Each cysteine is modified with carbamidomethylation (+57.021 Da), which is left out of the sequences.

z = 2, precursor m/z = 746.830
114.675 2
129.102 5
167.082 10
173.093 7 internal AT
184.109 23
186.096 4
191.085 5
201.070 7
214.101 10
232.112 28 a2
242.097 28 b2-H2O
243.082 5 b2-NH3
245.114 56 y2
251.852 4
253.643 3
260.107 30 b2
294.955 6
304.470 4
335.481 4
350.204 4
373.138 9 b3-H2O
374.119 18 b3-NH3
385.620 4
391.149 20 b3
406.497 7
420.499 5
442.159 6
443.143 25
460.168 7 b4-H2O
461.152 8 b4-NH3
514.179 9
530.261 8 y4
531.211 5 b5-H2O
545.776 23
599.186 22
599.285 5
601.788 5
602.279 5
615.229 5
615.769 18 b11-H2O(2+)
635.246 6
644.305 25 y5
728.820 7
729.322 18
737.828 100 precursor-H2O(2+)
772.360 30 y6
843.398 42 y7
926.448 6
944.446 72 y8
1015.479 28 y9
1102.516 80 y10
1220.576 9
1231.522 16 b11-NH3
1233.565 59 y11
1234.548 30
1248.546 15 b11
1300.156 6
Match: QMMSATAQNREPE - 90%
Modifications: none
Matched intensity: 71%
Bonds covered: 9 of 12
Source protein: Sorting nexin-8 (SNX8, Q9Y5X2)
Position in protein: 355-367
Protein's organism: Homo sapiens

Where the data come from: The sample was taken from Homo sapiens. Acquired with HCD fragmentation.